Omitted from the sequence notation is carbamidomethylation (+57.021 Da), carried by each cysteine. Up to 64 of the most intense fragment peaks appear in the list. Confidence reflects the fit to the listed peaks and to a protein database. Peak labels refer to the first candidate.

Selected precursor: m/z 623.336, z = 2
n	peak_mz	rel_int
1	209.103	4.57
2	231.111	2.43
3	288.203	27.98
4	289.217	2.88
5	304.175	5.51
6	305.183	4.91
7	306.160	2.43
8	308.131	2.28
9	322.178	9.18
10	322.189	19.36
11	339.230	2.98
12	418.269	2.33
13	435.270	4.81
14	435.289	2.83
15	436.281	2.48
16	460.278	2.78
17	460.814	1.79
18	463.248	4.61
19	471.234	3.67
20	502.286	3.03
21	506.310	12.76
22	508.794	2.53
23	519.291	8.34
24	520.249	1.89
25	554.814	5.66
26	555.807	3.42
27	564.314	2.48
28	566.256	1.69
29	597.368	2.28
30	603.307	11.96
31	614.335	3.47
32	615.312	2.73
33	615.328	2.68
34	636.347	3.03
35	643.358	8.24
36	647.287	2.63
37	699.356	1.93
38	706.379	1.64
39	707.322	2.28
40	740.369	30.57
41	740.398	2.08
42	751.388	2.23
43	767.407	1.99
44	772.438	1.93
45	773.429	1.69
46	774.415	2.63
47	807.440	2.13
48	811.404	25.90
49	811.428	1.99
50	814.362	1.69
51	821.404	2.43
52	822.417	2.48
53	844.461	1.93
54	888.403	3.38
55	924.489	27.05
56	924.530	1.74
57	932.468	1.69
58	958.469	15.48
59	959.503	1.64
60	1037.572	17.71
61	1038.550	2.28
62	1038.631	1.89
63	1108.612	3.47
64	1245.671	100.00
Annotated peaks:
ion	m/z
y2	288.20
y5	603.31
y6	740.37
y7	811.40
y8	924.49
y9	1037.57
y9²⁺	519.29
y10	1108.61
y10²⁺	554.81
b2	209.10
b3	322.19
b4	435.27
b5	506.31
b6	643.36
b9	958.47
b3-H2O	304.18
prec-H2O²⁺	614.34
prec	1245.67
Suggested sequence: HAILAHEADLR (99%)
Mods: none | Theoretical neutral mass: 1244.6626 Da | Explained intensity: 74% | Cleavages seen: 7 of 10 | Source protein: Cysteine desulfurase (BruAb1_0943, Q57DH7) | Protein positions: 307-317 | Species: Brucella abortus | Order not shown by the fragments: E7-D9, L10-R11

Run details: Sampled organism(s): Brucella abortus. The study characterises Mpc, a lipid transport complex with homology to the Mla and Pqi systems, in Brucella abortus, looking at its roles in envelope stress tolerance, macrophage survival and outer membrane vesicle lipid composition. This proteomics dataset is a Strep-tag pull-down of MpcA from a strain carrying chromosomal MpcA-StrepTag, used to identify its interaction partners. Sample conditions: material: cell lysate; extract: Strep-tag affinity pull-down of MpcA (MagStrep XT beads). Digested with trypsin. For these measurements the instrument was timsTOF Pro.